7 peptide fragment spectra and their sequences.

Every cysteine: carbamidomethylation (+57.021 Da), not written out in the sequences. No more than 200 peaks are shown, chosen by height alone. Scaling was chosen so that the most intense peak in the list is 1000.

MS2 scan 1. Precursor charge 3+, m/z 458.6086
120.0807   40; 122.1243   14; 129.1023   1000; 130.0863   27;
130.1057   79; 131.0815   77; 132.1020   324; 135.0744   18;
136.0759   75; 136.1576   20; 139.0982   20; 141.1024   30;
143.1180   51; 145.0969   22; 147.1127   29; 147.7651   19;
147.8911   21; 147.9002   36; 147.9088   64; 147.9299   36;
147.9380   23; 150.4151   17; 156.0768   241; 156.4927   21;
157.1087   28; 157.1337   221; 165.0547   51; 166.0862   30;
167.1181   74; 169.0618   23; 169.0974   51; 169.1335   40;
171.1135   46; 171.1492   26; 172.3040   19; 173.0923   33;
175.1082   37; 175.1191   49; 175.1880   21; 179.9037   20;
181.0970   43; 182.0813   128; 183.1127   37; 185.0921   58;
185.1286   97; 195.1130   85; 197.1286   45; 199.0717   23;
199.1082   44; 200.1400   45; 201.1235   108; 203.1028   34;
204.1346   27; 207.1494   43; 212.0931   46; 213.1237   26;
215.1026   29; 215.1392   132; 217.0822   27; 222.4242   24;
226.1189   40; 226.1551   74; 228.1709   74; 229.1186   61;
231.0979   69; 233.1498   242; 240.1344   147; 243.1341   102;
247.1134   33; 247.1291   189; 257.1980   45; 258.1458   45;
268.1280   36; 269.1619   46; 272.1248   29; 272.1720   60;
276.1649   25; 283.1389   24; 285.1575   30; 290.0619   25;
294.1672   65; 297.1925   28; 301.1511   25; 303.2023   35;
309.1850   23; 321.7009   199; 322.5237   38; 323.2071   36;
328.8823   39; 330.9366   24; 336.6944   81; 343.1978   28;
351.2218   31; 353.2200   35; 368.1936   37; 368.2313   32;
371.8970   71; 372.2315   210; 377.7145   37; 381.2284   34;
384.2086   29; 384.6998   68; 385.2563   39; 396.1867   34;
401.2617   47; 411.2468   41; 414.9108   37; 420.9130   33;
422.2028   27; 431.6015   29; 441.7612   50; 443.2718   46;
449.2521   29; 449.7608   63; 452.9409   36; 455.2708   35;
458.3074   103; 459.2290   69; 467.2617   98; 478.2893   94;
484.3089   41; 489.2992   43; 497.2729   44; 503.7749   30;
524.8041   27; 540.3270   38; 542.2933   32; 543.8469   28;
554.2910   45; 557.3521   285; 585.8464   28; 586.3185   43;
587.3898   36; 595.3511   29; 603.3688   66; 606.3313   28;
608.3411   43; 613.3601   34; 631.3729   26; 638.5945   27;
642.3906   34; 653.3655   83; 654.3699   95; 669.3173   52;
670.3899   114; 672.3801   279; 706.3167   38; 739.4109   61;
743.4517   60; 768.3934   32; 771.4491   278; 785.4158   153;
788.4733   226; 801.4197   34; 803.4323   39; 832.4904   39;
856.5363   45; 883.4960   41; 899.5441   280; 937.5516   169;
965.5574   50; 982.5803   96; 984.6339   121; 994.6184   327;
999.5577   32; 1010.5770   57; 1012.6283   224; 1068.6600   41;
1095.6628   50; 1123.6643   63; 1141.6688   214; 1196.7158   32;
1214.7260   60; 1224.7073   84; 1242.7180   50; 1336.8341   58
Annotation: 132.1020 -> y1; 215.1392 -> y2-H2O; 233.1498 -> y2; 301.1511 -> int(GKD); 336.6944 -> b6^2; 343.1978 -> int(KDV); 372.2315 -> b3; 377.7145 -> b7-NH3^2; 411.2468 -> b4-H2O; 441.7612 -> b8-NH3^2; 540.3270 -> b5-NH3; 557.3521 -> b5; 603.3688 -> y5; 654.3699 -> b6-H2O; 672.3801 -> b6; 743.4517 -> a7; 771.4491 -> b7; 899.5441 -> b8; 984.6339 -> a9; 994.6184 -> b9-H2O; 1012.6283 -> b9; 1123.6643 -> b10-H2O; 1141.6688 -> b10; 1214.7260 -> a11; 1224.7073 -> b11-H2O; 1242.7180 -> b11
Suggested sequence: RSKGKDVKIETL
Match confidence: 99%
Mods: none | Formula: C59H108N18O19 | Calculated mass: 1372.8038 Da | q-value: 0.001 | Source protein: Aminomethyltransferase (gcst-1, Q22968) | Residues: 157-168 | Order taken from the database: R1-K3, G4-K5

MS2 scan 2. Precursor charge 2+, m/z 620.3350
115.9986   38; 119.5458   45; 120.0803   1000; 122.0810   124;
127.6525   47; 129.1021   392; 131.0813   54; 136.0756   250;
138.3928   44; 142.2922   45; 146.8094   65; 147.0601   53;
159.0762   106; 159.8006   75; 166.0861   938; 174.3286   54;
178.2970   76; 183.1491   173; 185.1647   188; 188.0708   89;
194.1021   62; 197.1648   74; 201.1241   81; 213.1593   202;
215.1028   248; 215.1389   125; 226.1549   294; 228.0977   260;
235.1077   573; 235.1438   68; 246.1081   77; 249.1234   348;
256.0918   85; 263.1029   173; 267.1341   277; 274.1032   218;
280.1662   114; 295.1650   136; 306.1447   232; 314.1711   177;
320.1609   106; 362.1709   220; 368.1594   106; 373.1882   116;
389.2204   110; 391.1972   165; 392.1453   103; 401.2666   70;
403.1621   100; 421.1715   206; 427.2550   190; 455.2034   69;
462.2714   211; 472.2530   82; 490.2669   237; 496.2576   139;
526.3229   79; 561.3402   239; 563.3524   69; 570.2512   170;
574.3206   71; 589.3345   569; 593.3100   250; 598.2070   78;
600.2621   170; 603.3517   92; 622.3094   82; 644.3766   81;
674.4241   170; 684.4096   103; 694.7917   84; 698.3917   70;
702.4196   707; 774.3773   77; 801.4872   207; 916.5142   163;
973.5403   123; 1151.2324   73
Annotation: 120.0803 -> imm. F; 131.0813 -> int(GT-CO); 159.0762 -> int(GT); 166.0861 -> y1; 185.1647 -> int(VL-CO); 213.1593 -> int(VL); 215.1028 -> int(DV); 235.1077 -> int(FD-CO); 249.1234 -> y2-H2O; 256.0918 -> int(DGT-H2O); 263.1029 -> int(FD); 267.1341 -> y2; 274.1032 -> int(DGT); 306.1447 -> y3-H2O; 314.1711 -> int(DVV); 362.1709 -> int(FDV); 373.1882 -> b3-H2O; 391.1972 -> b3; 421.1715 -> y4-H2O; 427.2550 -> int(DVVL); 462.2714 -> a4; 472.2530 -> b4-H2O; 490.2669 -> b4; 561.3402 -> a5; 589.3345 -> b5; 674.4241 -> a6; 684.4096 -> b6-H2O; 702.4196 -> b6; 801.4872 -> b7; 916.5142 -> b8; 973.5403 -> b9
Suggested sequence: KFDVVLVDGTF
Match confidence: 99%
Mods: none | Formula: C59H90N12O17 | Calculated mass: 1238.6547 Da | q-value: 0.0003 | Source protein: Protein hsr-9 (hsr-9, Q7JKP6) | Residues: 1105-1115 | Order taken from the database: K1-D3

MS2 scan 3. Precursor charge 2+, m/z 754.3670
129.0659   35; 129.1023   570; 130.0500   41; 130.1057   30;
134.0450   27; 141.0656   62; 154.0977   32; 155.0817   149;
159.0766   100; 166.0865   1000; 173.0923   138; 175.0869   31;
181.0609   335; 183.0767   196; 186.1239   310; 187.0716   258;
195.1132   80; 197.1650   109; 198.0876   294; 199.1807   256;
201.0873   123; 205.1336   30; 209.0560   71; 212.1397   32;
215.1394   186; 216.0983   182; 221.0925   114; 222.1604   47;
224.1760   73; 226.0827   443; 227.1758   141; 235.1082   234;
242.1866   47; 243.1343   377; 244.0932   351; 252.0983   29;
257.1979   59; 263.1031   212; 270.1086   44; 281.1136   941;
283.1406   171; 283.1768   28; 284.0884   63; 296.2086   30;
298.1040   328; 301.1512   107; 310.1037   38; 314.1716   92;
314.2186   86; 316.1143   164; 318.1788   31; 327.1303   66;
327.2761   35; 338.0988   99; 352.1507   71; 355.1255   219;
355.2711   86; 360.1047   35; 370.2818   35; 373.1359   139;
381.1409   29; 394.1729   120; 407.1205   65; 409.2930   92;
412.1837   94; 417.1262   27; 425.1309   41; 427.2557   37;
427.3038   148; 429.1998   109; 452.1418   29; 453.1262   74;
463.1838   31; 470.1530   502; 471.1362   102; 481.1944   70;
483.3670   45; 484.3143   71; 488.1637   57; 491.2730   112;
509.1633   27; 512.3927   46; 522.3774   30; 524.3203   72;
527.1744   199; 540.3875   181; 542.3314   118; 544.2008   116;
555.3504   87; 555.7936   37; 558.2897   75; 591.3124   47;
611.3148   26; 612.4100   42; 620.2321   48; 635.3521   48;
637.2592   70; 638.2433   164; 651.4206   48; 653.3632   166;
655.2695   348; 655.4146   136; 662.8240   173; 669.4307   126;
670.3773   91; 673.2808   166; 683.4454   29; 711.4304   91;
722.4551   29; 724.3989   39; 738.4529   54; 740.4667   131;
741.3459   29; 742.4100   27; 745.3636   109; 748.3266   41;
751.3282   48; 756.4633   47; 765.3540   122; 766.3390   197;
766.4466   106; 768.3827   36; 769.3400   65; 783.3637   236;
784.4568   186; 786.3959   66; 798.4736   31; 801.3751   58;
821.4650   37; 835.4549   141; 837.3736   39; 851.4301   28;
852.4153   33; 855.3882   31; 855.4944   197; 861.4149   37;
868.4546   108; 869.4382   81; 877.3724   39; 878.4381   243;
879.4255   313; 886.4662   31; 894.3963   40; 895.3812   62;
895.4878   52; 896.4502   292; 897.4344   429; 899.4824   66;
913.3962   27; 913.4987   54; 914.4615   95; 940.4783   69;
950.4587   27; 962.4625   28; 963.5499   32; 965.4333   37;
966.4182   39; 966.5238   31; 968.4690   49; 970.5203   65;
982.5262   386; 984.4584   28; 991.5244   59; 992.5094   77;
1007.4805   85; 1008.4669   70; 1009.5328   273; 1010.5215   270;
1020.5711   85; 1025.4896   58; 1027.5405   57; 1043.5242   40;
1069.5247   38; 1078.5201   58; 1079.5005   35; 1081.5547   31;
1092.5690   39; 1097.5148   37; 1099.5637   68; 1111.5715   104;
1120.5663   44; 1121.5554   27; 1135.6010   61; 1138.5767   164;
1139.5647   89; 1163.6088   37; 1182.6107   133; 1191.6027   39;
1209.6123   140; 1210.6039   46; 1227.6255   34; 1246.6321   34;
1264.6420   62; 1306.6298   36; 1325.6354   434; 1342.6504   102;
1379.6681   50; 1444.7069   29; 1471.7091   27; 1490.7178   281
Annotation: 159.0766 -> int(AD-CO); 166.0865 -> y1; 173.0923 -> int(EA-CO); 183.0767 -> int(EA-H2O); 186.1239 -> int(GK); 187.0716 -> int(AD); 199.1807 -> int(LI-CO); 201.0873 -> int(EA); 215.1394 -> int(IE-CO); 216.0983 -> a2; 226.0827 -> b2-H2O; 227.1758 -> int(LI); 242.1866 -> int(KL); 243.1343 -> int(IE); 244.0932 -> b2; 257.1979 -> int(KK); 263.1031 -> y2-H2O; 281.1136 -> y2; 298.1040 -> int(EAD-H2O); 301.1512 -> int(DGK); 314.1716 -> int(IEA); 314.2186 -> int(GKK); 316.1143 -> int(EAD); 352.1507 -> y3; 355.1255 -> b3-H2O; 355.2711 -> int(KLI); 360.1047 -> int(DED); 370.2818 -> int(KKL); 373.1359 -> b3; 417.1262 -> int(DEDG); 427.2557 -> int(LIEA); 427.3038 -> int(GKKL); 429.1998 -> int(IEAD); 463.1838 -> y4-H2O; 470.1530 -> b4-H2O; 471.1362 -> b4-NH3; 481.1944 -> y4; 483.3670 -> int(KKLI); 484.3143 -> int(KLIE); 488.1637 -> b4; 527.1744 -> b5-H2O; 655.2695 -> b6-H2O; 662.8240 -> b12-H2O^2; 673.2808 -> b6; 745.3636 -> prec-H2O^2; 783.3637 -> b7-H2O; 801.3751 -> b7; 835.4549 -> y7; 886.4662 -> a8; 896.4502 -> b8-H2O; 897.4344 -> b8-NH3; 914.4615 -> b8; 963.5499 -> y8; 1009.5328 -> b9-H2O; 1010.5215 -> b9-NH3; 1020.5711 -> y9; 1027.5405 -> b9; 1135.6010 -> y10; 1138.5767 -> b10-H2O; 1139.5647 -> b10-NH3; 1209.6123 -> b11-H2O; 1227.6255 -> b11; 1246.6321 -> y11-H2O; 1264.6420 -> y11; 1325.6354 -> b12-NH3; 1342.6504 -> b12; 1379.6681 -> y12
Suggested sequence: QDEDGKKLIEADF
Match confidence: 99%
Mods: none | Formula: C65H102N16O25 | Calculated mass: 1506.7202 Da | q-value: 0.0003 | Source protein: Large ribosomal subunit protein uL3 (rpl-3, P50880) | Residues: 138-150 | Order taken from the database: none

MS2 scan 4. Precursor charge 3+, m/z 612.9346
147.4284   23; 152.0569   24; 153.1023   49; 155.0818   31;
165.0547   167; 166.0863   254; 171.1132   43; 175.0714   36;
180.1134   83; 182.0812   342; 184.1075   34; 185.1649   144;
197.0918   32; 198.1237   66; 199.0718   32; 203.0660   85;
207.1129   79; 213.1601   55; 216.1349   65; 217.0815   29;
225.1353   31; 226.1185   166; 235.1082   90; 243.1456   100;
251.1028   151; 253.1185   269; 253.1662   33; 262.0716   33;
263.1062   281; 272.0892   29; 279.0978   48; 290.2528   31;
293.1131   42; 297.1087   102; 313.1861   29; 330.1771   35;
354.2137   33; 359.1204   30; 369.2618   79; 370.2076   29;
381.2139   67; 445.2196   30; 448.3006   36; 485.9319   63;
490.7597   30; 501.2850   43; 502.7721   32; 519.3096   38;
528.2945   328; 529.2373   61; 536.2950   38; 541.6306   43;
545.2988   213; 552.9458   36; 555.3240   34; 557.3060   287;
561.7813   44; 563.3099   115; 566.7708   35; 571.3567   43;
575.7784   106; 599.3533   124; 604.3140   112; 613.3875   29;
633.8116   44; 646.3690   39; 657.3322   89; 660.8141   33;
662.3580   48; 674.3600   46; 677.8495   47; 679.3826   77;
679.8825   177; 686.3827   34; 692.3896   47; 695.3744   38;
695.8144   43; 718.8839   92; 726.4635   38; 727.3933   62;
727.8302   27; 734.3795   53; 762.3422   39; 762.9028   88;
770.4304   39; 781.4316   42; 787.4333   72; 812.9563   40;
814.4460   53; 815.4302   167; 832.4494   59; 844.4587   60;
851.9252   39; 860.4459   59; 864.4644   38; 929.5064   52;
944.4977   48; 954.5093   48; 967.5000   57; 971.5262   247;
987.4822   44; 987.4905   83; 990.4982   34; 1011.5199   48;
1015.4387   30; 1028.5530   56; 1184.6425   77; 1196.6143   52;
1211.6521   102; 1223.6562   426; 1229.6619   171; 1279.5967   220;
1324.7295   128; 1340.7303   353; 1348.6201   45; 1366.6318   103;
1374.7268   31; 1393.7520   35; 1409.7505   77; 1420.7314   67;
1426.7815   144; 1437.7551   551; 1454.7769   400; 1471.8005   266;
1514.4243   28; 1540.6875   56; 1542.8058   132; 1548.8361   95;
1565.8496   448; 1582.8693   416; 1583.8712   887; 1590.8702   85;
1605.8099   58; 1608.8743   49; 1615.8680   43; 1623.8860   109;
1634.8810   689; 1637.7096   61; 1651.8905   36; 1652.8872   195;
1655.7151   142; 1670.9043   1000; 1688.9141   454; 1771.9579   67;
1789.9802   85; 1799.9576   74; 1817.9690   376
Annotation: 182.0812 -> y1; 279.0978 -> y2-H2O; 297.1087 -> y2; 529.2373 -> b4; 566.7708 -> b9-H2O^2; 575.7784 -> b9^2; 657.3322 -> b5; 762.3422 -> b13-NH3^2; 987.4822 -> b8; 1279.5967 -> b10; 1348.6201 -> b11-H2O; 1366.6318 -> b11; 1540.6875 -> b13; 1637.7096 -> b14-H2O; 1655.7151 -> b14
Suggested sequence: NREEKKSDYESSSDY
Match confidence: 90%
Mods: none | Formula: C75H113N21O33 | Calculated mass: 1835.7810 Da | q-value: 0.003 | Order taken from the database: N1-E4, K6-D8

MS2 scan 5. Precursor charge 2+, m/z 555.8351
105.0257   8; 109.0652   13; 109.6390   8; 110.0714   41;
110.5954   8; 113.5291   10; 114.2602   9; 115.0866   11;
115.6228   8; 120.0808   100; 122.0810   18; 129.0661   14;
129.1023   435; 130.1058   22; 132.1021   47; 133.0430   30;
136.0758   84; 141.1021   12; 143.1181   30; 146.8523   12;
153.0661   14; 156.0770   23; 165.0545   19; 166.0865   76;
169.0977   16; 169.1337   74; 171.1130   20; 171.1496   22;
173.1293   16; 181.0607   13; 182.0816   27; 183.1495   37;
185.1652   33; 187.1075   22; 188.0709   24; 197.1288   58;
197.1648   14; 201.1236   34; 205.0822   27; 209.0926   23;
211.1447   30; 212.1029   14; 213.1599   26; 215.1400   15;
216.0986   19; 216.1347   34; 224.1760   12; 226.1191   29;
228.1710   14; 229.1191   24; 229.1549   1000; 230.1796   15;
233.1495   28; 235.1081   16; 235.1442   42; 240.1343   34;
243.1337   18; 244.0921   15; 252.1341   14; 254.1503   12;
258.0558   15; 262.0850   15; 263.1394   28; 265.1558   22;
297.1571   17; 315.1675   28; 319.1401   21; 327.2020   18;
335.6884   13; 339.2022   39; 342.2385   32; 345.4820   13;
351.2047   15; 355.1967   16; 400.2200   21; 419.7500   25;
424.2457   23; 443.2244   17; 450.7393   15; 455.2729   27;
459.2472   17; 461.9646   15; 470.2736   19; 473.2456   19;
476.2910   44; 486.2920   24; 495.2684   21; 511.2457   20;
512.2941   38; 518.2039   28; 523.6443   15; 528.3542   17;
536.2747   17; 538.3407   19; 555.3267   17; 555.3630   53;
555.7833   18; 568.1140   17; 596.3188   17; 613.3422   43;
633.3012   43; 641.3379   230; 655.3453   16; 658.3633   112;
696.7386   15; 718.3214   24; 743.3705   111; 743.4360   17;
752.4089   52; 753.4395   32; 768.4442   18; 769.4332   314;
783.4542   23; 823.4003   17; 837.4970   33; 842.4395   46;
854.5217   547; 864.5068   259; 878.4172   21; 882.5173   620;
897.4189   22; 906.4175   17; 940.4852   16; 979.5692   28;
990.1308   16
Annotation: 132.1021 -> y1; 143.1181 -> int(VA-CO); 171.1130 -> int(VA); 211.1447 -> y2-H2O; 229.1549 -> y2; 297.1571 -> int(GEK-H2O); 315.1675 -> int(GEK); 342.2385 -> y3; 443.2244 -> int(QGEK); 455.2729 -> b4; 495.2684 -> b5-NH3; 512.2941 -> b5; 613.3422 -> a6; 641.3379 -> b6; 752.4089 -> b7-NH3; 769.4332 -> b7; 854.5217 -> a8; 864.5068 -> b8-H2O; 882.5173 -> b8; 979.5692 -> b9
Suggested sequence: RVAQGEKLPL
Match confidence: 99%
Mods: none | Formula: C49H87N15O14 | Calculated mass: 1109.6557 Da | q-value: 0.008 | Source protein: Methylcrotonoyl-CoA carboxylase subunit alpha, mitochondrial (mccc-1, O45430) | Residues: 331-340 | Order taken from the database: R1-Q4

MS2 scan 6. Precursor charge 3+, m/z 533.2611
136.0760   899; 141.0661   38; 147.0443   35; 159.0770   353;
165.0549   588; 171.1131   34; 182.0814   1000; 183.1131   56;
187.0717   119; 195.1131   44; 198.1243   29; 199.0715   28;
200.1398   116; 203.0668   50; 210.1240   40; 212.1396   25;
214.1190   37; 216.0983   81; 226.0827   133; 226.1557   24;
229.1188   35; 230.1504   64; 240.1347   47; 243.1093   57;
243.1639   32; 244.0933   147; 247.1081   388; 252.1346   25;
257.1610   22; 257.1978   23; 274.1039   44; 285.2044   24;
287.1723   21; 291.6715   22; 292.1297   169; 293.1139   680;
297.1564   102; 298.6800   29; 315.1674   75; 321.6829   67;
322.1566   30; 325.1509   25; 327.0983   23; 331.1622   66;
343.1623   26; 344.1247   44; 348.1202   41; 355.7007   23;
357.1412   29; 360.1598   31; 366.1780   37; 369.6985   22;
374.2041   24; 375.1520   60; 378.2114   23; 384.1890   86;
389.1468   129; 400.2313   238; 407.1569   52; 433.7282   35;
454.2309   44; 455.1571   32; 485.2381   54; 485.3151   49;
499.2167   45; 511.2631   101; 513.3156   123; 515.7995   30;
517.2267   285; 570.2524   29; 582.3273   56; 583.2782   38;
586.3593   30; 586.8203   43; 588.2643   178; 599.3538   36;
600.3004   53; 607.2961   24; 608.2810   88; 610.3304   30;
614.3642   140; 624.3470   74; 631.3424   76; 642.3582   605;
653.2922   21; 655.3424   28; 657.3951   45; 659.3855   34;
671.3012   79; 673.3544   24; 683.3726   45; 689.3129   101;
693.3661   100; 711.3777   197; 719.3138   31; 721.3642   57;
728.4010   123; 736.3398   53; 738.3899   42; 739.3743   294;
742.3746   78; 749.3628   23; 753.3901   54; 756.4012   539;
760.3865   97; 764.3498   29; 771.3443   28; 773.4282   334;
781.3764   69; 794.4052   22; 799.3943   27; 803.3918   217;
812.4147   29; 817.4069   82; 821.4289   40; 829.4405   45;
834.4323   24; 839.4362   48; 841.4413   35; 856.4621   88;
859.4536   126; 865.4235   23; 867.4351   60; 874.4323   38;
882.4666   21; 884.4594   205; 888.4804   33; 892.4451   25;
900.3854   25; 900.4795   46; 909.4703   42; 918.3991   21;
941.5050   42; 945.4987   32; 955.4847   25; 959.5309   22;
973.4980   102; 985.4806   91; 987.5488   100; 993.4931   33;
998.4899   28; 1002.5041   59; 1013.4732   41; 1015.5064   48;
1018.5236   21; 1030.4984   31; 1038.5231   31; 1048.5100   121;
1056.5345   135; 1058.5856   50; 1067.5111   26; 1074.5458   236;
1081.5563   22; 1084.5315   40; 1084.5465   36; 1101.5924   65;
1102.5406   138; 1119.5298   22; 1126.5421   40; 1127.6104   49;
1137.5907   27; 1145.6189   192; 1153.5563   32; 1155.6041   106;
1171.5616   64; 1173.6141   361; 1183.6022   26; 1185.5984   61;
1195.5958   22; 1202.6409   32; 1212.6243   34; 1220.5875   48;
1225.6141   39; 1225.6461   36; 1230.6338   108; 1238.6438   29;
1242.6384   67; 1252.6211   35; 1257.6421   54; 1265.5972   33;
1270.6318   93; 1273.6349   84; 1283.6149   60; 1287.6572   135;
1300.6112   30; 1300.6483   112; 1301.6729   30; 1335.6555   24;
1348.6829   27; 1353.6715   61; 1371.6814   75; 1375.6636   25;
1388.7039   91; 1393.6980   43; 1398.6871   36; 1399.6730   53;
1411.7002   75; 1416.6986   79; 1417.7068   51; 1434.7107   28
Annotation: 136.0760 -> imm. Y; 159.0770 -> a2; 182.0814 -> y1; 187.0717 -> b2; 274.1039 -> int(SDA); 287.1723 -> a3; 293.1139 -> y2-H2O; 297.1564 -> b3-H2O; 315.1674 -> b3; 325.1509 -> int(EVN-H2O); 331.1622 -> int(KSD); 343.1623 -> int(EVN); 375.1520 -> int(SDAT); 384.1890 -> b4-H2O; 407.1569 -> y3-H2O; 499.2167 -> b5-H2O; 517.2267 -> b5; 570.2524 -> b6-H2O; 588.2643 -> b6; 671.3012 -> b7-H2O; 689.3129 -> b7; 764.3498 -> y6-NH3; 781.3764 -> y6; 799.3943 -> b8-H2O; 817.4069 -> b8; 892.4451 -> y7-NH3; 909.4703 -> y7; 945.4987 -> b9; 993.4931 -> y8-NH3; 1056.5345 -> b10-H2O; 1074.5458 -> b10; 1081.5563 -> y9; 1145.6189 -> a11; 1155.6041 -> b11-H2O; 1173.6141 -> b11; 1265.5972 -> y11-H2O; 1270.6318 -> b12-NH3; 1283.6149 -> y11; 1287.6572 -> b12; 1388.7039 -> a13; 1393.6980 -> y12-H2O; 1398.6871 -> b13-H2O; 1399.6730 -> b13-NH3; 1411.7002 -> y12; 1416.6986 -> b13; 1417.7068 -> b13 iso1
Suggested sequence: DAKSDATKKEVNEY
Match confidence: 99%
Mods: none | Formula: C67H108N18O27 | Calculated mass: 1596.7631 Da | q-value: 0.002 | Source protein: Probable elongation factor 1-gamma (eef-1G, P54412) | Residues: 366-379 | Order taken from the database: D1-A2, S4-D5

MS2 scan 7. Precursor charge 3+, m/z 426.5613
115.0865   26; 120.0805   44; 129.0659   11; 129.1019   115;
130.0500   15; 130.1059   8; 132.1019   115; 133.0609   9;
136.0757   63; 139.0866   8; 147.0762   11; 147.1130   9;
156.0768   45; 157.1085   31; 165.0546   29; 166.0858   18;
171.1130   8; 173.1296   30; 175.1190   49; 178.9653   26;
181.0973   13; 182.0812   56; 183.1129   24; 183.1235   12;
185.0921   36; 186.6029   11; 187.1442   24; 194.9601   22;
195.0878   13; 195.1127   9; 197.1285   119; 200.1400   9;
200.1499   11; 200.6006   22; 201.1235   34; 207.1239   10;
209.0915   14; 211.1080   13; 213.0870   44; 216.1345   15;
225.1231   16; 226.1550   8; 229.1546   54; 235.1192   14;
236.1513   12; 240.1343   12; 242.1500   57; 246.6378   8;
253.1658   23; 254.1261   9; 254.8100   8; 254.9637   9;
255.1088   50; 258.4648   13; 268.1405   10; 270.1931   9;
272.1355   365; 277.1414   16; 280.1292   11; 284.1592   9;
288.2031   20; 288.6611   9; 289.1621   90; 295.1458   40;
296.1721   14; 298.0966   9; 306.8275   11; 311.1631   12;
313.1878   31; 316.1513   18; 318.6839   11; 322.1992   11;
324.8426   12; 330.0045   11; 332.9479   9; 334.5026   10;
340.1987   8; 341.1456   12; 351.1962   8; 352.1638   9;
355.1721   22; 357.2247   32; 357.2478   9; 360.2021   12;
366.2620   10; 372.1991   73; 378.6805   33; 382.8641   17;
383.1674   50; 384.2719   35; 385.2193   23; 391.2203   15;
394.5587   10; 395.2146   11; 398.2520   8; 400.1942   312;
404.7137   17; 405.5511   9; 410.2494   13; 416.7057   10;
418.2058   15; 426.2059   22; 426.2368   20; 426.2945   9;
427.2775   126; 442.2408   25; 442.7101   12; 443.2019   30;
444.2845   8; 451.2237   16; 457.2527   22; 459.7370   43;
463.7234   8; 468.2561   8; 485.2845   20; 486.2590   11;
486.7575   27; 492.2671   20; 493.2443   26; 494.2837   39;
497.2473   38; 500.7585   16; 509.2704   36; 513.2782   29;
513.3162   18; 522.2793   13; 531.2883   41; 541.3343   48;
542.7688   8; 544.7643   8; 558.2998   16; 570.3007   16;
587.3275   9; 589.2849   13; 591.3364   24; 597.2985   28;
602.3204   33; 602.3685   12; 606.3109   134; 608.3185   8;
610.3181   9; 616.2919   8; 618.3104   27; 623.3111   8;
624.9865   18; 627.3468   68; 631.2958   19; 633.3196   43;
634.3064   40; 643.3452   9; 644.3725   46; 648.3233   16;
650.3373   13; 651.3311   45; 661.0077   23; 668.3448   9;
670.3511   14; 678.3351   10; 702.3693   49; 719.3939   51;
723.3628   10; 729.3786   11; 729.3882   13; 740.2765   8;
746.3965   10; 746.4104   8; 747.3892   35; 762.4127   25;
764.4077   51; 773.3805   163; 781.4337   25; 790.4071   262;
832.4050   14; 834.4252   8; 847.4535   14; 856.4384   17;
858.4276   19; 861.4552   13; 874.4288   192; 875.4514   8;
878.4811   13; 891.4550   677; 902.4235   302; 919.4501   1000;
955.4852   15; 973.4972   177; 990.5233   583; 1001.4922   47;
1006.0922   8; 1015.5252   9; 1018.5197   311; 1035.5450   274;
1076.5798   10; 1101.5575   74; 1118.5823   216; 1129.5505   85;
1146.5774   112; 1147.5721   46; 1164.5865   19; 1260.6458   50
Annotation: 132.1019 -> y1; 200.6006 -> b3^2; 207.1239 -> int(PH-CO); 235.1192 -> int(PH); 242.1500 -> y2-H2O; 254.1261 -> b2-H2O; 255.1088 -> b2-NH3; 272.1355 -> b2; 341.1456 -> int(DQP); 372.1991 -> a3; 383.1674 -> b3-NH3; 385.2193 -> int(REV); 391.2203 -> y6^2; 400.1942 -> b3; 451.2237 -> b7-H2O^2; 497.2473 -> b4; 500.7585 -> b8-H2O^2; 513.2782 -> int(REVQ); 522.2793 -> int(HREV); 606.3109 -> a5; 616.2919 -> b5-H2O; 627.3468 -> y5-NH3; 634.3064 -> b5; 644.3725 -> y5; 747.3892 -> int(PHREVQ); 762.4127 -> a6; 764.4077 -> y6-NH3; 773.3805 -> b6-NH3; 781.4337 -> y6; 790.4071 -> b6; 861.4552 -> y7-NH3; 878.4811 -> y7; 891.4550 -> a7; 902.4235 -> b7-NH3; 919.4501 -> b7; 990.5233 -> a8; 1001.4922 -> b8-NH3; 1018.5197 -> b8; 1118.5823 -> a9; 1129.5505 -> b9-NH3; 1146.5774 -> b9; 1147.5721 -> b9 iso1
Suggested sequence: RDQPHREVQL
Match confidence: 99%
Mods: none | Formula: C53H88N20O17 | Calculated mass: 1276.6636 Da | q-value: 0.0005 | Source protein: Vitellogenin-2 (vit-2, P05690) | Residues: 1146-1155 | Order taken from the database: R1-D2

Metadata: Sample: Caenorhabditis elegans. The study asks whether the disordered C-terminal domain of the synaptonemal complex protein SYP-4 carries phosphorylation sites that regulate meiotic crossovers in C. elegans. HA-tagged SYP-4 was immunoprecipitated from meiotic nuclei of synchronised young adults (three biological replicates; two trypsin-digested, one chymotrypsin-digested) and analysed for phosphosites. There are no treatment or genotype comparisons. Enzymatic digestion was performed using chymotrypsin.